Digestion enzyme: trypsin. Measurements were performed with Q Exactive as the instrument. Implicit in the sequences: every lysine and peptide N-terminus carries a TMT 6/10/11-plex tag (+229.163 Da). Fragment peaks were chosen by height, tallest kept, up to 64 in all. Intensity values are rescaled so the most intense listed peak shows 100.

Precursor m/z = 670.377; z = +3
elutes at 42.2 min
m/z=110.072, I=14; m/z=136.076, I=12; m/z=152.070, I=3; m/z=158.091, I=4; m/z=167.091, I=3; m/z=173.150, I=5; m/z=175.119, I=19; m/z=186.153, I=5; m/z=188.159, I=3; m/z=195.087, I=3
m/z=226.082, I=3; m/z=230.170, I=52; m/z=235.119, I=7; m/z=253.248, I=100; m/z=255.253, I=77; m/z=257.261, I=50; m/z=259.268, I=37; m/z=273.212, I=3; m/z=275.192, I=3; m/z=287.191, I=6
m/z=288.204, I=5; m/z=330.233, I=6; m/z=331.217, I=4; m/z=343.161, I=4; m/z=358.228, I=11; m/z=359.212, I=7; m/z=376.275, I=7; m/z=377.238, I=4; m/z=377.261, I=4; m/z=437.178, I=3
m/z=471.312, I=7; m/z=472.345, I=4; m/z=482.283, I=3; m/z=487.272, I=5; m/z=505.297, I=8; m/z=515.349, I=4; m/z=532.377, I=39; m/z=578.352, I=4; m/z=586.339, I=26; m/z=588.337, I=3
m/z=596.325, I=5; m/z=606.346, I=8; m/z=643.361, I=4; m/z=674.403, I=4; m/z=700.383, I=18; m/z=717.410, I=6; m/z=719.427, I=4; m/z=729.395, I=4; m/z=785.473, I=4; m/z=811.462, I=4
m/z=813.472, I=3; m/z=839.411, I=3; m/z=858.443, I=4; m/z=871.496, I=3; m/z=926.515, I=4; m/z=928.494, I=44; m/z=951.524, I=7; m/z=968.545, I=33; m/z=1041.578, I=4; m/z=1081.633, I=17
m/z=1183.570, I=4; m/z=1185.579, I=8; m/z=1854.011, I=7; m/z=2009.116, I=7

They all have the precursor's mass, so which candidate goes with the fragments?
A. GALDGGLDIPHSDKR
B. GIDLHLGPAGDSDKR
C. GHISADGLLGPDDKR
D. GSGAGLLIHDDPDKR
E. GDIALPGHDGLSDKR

(A)
Count the b and y ions that match: 14 for A, 3 for B, 3 for C, 4 for D and 4 for E.

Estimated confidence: 99%
Fragment assignments: whole tag (230.170), b8 (928.494), y2 (532.377), y6 (968.545), b4 (586.339), y1 (175.119), b6 (700.383), y7 (1081.633), H immonium (110.072), b2 (358.228), y6-NH3 (951.524), y4-NH3++ (359.212), parent (2009.116), b3 (471.312), a2 (330.233), b1 (287.191), y4-NH3 (717.410), y1-NH3 (158.091), b5 (643.361), b9 (1041.578), internal-LDGG (343.161), a7 (785.473), y2-NH3 (515.349), b7 (813.472), y5 (871.496), internal-PHSD (437.178)